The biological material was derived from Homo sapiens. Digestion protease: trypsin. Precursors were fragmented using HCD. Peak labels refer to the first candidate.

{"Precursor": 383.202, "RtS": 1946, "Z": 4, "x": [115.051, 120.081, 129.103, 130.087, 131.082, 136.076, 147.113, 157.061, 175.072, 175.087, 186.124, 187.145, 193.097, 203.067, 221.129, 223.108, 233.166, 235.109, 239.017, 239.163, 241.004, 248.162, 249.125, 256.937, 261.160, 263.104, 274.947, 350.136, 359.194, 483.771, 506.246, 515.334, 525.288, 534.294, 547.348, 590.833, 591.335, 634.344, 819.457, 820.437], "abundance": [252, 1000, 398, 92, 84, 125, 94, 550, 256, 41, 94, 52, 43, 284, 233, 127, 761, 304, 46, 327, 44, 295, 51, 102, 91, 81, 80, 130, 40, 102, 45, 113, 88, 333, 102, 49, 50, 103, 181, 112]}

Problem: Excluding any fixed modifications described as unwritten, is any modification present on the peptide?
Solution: No.

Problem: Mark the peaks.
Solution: y1 +K at 147.11; y2 +T at 248.16; y4 +EE at 506.25; y5 +K at 634.34; y7 +GK at 819.46; y8^2+ +F at 483.77; y9^2+ +T at 534.29; y10^2+ +I at 590.83; b2 +SD at 203.07; b3 +F at 350.14; y1-18 at 129.10; y1-17 at 130.09; y3-18 at 359.19; y9-18^2+ at 525.29; a2 at 175.07; int GK at 186.12; int TF-28 at 221.13; int FI-28 at 233.17; int DF-28 at 235.11; int TF at 249.13; int FI at 261.16; int DF at 263.10; imm. F at 120.08; y10^2+ 13C at 591.34

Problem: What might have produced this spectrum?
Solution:
  SDFITFGKKEETK (confident)